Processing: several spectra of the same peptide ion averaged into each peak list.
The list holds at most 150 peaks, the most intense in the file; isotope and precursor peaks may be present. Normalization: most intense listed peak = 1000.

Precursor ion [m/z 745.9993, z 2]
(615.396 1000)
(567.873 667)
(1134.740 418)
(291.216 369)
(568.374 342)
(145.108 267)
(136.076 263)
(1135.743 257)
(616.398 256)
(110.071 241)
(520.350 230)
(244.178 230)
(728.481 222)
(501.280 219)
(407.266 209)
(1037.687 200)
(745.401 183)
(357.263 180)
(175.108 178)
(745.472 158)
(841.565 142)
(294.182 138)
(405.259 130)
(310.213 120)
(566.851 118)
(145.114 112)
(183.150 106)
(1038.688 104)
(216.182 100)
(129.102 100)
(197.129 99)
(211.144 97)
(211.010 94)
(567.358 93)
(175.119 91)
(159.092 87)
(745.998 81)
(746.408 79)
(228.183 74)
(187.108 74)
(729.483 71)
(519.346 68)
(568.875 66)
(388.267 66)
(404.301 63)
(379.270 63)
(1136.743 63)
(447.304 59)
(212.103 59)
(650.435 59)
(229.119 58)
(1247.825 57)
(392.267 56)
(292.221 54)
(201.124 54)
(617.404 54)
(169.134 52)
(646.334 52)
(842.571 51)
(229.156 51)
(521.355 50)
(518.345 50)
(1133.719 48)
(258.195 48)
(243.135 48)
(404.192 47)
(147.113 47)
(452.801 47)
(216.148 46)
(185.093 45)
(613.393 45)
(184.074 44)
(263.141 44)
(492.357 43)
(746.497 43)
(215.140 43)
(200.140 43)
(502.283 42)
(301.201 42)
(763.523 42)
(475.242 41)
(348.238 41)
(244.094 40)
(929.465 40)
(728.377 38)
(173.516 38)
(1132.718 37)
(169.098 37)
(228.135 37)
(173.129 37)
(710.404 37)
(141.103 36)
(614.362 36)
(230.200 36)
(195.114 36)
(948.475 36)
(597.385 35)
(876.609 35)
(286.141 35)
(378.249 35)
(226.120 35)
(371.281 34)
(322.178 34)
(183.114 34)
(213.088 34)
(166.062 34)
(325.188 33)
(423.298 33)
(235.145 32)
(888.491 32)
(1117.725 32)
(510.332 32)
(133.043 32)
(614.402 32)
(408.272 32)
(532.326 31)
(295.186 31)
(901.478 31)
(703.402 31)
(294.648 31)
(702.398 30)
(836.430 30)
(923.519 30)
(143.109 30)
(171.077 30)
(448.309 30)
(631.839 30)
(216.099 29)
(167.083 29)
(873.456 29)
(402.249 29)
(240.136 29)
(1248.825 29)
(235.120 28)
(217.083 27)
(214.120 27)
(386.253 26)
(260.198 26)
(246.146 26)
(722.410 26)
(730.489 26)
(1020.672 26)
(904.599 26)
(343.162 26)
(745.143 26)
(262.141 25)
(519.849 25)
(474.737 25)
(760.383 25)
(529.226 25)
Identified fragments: 145.108 intact tag, 169.134 PV-CO internal, 183.150 LP-CO internal, 195.114 PP internal, 197.129 PV internal, 200.140 LN-CO internal, 211.144 LP internal, 216.182 a1, 228.135 LN internal, 244.178 b1, 291.216 y1, 292.221 y1 isotope, 294.182 PPV internal, 295.186 PPV internal isotope, 310.213 PVI internal, 325.188 PLN internal, 357.263 b2, 405.259 y2, 407.266 LPPV internal, 408.272 LPPV internal isotope, 423.298 PVIL internal, 518.345 y3, 519.346 y8^2+, 519.849 y8^2+ isotope, 520.350 PPVIL internal, 521.355 PPVIL internal isotope, 567.873 y9^2+, 568.374 y9^2+ isotope, 568.875 y9^2+ 2nd isotope, 597.385 y4-H2O, 615.396 y4, 616.398 y4 isotope, 617.404 PPVILP internal, 650.435 b5, 728.481 y5, 729.483 y5 isotope, 730.489 y5 2nd isotope, 745.998 p^2+, 746.497 p^2+ isotope, 763.523 b6, 841.565 y6, 842.571 y6 isotope, 876.609 b7, 1037.687 y8, 1038.688 y8 isotope, 1134.740 y9, 1135.743 y9 isotope, 1136.743 y9 2nd isotope, 1247.825 y10, 1248.825 y10 isotope
Call: (+144.10)-VLPPVILPLNK(+144.10) (prob. 0.99)
Molecular formula: C67[13C]6H127N15[15N]2O15
From protein: MATH and LRR domain-containing protein PFE0570w (PFE0570w, Q8I3Z1)
Location: 1244-1254
Taxon: Plasmodium falciparum
Order not fixed by the main ion series: P4-V5

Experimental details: Organism of origin: Plasmodium falciparum. The method of fragmentation was HCD.